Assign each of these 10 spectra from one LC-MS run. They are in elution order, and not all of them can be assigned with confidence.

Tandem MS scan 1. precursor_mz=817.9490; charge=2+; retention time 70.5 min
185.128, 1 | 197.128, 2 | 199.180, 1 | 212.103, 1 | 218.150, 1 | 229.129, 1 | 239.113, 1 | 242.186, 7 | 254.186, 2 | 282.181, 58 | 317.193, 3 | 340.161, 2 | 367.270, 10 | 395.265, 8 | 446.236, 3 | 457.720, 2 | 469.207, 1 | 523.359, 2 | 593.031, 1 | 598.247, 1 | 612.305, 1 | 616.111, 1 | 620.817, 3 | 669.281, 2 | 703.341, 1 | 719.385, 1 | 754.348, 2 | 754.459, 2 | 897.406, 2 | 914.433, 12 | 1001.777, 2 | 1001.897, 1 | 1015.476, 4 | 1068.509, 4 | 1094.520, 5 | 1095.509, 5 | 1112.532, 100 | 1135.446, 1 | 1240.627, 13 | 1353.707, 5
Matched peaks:
y3	317.193
y4	446.236
y6	703.341
y8	914.433
y8(2+)	457.720
y9	1015.476
y10	1112.532
y11	1240.627
y11(2+)	620.817
y12	1353.707
b3	282.181
b4	395.265
b5	523.359
y2-NH3	229.129
y8-NH3	897.406
y10-H2O	1094.520
y10-NH3	1095.509
y11-NH3(2+)	612.305
a3	254.186
a4	367.270
AL internal	185.128
PN internal	212.103
LK internal	242.186
PNQ internal	340.161
PNQE internal	469.207
PNQEE internal	598.247
PNQEEA internal	669.281
Proposed sequence: PALLKPTPNQEEAAR, 0.99
Precursor neutral mass: 1633.883 Da

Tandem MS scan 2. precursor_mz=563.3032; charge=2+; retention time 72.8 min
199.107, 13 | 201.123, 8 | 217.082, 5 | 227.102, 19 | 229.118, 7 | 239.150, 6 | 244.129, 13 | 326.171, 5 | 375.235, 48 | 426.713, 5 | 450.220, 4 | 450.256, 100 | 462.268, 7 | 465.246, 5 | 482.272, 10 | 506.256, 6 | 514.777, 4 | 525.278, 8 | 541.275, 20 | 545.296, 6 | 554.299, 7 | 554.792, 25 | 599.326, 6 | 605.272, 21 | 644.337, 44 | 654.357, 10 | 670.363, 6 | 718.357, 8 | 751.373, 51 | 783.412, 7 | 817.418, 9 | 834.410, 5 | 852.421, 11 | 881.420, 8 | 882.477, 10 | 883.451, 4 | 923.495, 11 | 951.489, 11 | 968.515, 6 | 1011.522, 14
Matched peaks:
y3	375.235
y6	644.337
y8(2+)	450.256
y9(2+)	514.777
b2	227.102
b3	326.171
b4	482.272
b7	751.373
b8	852.421
b8(2+)	426.713
b9	951.489
y7-NH3	783.412
y8-NH3	882.477
y9-NH3	1011.522
b4-NH3	465.246
b8-H2O	834.410
a2	199.107
a9	923.495
precursor-H2O(2+)	554.299
precursor-NH3(2+)	554.792
TV internal	201.123
DT internal	217.082
EV internal	229.118
Proposed sequence: PEVRPGDTVR, 0.99
Precursor neutral mass: 1124.592 Da

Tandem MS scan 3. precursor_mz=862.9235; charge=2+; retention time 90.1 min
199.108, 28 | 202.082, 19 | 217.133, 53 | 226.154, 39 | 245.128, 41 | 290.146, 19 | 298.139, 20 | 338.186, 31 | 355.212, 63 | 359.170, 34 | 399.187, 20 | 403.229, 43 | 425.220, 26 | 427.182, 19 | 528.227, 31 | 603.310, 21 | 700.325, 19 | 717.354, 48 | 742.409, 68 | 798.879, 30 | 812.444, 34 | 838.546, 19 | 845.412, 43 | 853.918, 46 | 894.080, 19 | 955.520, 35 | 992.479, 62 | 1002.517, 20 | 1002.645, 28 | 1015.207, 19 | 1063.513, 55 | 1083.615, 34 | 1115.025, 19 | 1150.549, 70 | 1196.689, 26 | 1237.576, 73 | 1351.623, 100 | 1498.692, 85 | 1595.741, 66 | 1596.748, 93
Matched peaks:
y2	290.146
y3	403.229
y5	603.310
y6	717.354
y7	845.412
y8	992.479
y9	1063.513
y10	1150.549
y11	1237.576
y12	1351.623
y13	1498.692
y14	1595.741
b2	226.154
y6-NH3	700.325
b3-H2O	355.212
precursor-NH3(2+)	853.918
NS internal	202.082
PF-CO internal	217.133
PF internal	245.128
PFN internal	359.170
y14 iso1	1596.748
Proposed sequence: KPFNSSAFQNAELDR via the M+1 peak, 0.99
Precursor neutral mass: 1723.832 Da (M+1 peak)

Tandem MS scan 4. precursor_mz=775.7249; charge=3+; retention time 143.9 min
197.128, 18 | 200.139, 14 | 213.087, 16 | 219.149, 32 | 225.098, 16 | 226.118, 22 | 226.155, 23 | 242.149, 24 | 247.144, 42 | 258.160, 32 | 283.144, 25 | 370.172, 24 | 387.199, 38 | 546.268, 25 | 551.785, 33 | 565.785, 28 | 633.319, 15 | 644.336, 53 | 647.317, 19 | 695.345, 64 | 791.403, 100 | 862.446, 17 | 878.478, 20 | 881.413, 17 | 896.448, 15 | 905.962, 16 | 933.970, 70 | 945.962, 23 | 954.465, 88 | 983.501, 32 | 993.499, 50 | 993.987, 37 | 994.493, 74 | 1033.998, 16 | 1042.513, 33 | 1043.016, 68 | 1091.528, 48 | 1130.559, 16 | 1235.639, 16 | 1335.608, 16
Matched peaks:
y3	387.199
y6	644.336
y7	791.403
y8	954.465
y9	1091.528
y9(2+)	546.268
y11	1335.608
y15(2+)	881.413
y17(2+)	993.987
y18(2+)	1042.513
y18(3+)	695.345
b3	242.149
y3-NH3	370.172
y18-NH3(2+)	1033.998
y17(2+) iso1	994.493
y18(2+) iso1	1043.016
Proposed sequence: GALPPKGQQLEDHYFGSIPDR, 0.90
Precursor neutral mass: 2324.153 Da

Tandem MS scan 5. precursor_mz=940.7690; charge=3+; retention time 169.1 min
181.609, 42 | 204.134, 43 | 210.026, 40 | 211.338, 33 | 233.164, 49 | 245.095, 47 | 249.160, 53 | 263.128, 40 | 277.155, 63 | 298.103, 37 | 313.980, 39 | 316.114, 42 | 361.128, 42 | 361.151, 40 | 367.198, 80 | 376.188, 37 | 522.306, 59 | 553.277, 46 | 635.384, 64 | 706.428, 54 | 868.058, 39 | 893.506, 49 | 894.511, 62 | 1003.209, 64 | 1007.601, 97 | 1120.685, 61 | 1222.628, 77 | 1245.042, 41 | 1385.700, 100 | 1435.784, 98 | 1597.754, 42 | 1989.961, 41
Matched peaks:
y2	204.134
y3	367.198
y4	553.277
b2	277.155
a2	249.160
Proposed sequence: LYVPM[+15.9949]SFDQVYGYEETGLASWYGK via the M+1 peak, 0.60
Precursor neutral mass: 2819.285 Da (M+1 peak)

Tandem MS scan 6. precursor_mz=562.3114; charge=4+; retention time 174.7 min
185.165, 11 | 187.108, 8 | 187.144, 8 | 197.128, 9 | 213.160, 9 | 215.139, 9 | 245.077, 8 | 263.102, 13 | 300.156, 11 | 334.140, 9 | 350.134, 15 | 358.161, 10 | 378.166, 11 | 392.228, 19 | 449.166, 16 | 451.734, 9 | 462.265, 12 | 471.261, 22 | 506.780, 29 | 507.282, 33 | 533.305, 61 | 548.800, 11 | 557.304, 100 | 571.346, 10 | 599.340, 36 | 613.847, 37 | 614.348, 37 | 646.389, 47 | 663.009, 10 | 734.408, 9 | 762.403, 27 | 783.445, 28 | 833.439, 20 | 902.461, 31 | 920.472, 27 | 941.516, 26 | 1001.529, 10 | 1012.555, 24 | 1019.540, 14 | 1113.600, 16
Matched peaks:
y4	462.265
y5	533.305
y6	646.389
y7	783.445
y7(2+)	392.228
y9	941.516
y9(2+)	471.261
y10	1012.555
y10(2+)	506.780
y11	1113.600
y11(2+)	557.304
y12(2+)	613.847
b5	599.340
b6	762.403
b7	833.439
b8	920.472
b9	1019.540
b8-H2O	902.461
b8-H2O(2+)	451.734
b9-H2O	1001.529
a5	571.346
a6	734.408
VI-CO internal	185.165
SV internal	187.108
IT-CO internal	187.144
IT-H2O internal	197.128
VI internal	213.160
IT internal	215.139
DE internal	245.077
IDE internal	358.161
y10(2+) iso1	507.282
y12(2+) iso1	614.348
Proposed sequence: KIDELYASVITAGTHLASSIR via the M+1 peak, 0.99
Precursor neutral mass: 2245.216 Da (M+1 peak)

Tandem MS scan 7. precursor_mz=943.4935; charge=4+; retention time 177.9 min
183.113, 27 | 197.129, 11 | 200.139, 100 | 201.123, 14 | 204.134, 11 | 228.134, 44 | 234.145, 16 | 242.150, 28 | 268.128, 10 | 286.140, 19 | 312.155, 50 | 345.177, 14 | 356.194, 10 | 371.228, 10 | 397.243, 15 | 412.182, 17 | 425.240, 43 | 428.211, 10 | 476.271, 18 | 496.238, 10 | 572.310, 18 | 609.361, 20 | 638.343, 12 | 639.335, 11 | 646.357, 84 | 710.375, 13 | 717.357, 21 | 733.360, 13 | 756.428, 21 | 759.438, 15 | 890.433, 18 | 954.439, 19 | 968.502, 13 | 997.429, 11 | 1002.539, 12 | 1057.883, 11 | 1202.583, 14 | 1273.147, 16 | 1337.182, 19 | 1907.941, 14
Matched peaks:
y2	234.145
y4	476.271
y5	639.335
y6	710.375
y10	1202.583
y16	1907.941
y22(2+)	1273.147
y23(2+)	1337.182
b2	228.134
y3-H2O	345.177
y8-H2O	968.502
a2	200.139
GID internal	286.140
LSGI internal	371.228
PAEN internal	412.182
AENL internal	428.211
Proposed sequence: NLSGIDPSTLVKPAENLITM[+15.9949]TDIKSEYIAYLESK via the M+1 peak, 0.90
Precursor neutral mass: 3769.945 Da (M+1 peak)

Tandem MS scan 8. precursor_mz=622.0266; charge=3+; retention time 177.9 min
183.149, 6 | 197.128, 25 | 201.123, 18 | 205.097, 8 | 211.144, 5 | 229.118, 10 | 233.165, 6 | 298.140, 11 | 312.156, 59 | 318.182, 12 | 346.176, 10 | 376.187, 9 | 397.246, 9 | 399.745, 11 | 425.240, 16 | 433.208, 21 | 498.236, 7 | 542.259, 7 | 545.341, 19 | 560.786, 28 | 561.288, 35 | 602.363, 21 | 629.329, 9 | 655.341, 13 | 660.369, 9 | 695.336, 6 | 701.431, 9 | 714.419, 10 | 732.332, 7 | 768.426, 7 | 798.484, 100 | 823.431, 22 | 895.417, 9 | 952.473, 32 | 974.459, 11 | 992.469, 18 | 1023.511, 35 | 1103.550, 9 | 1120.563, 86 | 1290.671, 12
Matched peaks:
y5	545.341
y6	602.363
y7	701.431
y8	798.484
y8(2+)	399.745
b6	542.259
b7	655.341
b8	768.426
Proposed sequence: N[+0.9840]GANALLINALPVGLSAVR, 0.65; or NGAN[+0.9840]ALLINALPVGLSAVR, 0.20
The site of the modification is ambiguous.
Precursor neutral mass: 1863.058 Da

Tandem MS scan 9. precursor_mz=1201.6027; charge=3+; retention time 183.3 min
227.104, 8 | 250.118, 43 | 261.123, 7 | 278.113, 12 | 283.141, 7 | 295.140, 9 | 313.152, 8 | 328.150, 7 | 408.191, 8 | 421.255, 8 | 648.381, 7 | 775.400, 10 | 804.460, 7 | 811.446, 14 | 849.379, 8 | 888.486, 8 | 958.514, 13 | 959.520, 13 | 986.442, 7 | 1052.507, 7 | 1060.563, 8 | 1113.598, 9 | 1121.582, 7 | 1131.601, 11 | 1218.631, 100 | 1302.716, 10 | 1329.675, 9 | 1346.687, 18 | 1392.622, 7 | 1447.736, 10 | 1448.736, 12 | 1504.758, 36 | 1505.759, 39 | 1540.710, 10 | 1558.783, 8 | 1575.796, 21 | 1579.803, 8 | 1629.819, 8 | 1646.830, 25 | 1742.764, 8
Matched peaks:
y3	421.255
y5	648.381
y6	811.446
y7	958.514
y8	1121.582
y9	1218.631
y10	1346.687
y11	1447.736
y12	1504.758
y13	1575.796
y14	1646.830
b2	278.113
b9	1052.507
y14-NH3	1629.819
a2	250.118
PE internal	227.104
YP internal	261.123
PET internal	328.150
PYF internal	408.191
y7 iso1	959.520
y11 iso1	1448.736
y12 iso1	1505.759
Proposed sequence: NYPETYKGVLATAYLDGVAAGTQPYFYNLFVR via the M+1 peak, 0.90
Precursor neutral mass: 3601.786 Da (M+1 peak)

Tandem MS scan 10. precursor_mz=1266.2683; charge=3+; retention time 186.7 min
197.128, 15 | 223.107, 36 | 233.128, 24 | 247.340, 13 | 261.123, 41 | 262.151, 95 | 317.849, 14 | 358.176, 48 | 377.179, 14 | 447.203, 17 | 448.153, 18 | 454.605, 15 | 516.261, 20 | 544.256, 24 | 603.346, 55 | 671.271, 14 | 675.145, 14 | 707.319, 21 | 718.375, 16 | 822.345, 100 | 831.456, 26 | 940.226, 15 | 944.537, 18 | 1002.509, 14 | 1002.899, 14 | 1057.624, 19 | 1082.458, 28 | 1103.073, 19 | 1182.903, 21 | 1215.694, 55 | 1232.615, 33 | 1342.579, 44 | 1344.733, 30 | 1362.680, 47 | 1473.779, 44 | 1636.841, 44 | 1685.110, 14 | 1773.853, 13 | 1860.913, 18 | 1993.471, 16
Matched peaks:
y2	262.151
y3	377.179
y5	603.346
y6	718.375
y7	831.456
y8	944.537
y9	1057.624
y11	1215.694
y12	1344.733
y13	1473.779
y14	1636.841
y21(2+)	1232.615
y23(2+)	1362.680
a2	223.107
PV internal	197.128
YP-CO internal	233.128
YP internal	261.123
YPP internal	358.176
PYW internal	447.203
PPYW internal	544.256
PPYWY internal	707.319
PPYWYD internal	822.345
Proposed sequence: SYPPYWYDPYPYPVFSHYEEGTLIIDIIDSR via the M+1 peak, 0.90
Precursor neutral mass: 3795.783 Da (M+1 peak)

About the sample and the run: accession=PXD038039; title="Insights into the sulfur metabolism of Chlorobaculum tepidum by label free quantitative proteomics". Biological source: Chlorobaculum tepidum TLS. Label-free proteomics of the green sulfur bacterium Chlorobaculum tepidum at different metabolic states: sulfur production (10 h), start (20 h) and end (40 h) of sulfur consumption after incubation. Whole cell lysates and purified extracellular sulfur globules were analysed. Sample details: material: whole cell lysate; time: 40 hours post incubation. Digest: trypsin. For these spectra the fragmentation method was HCD.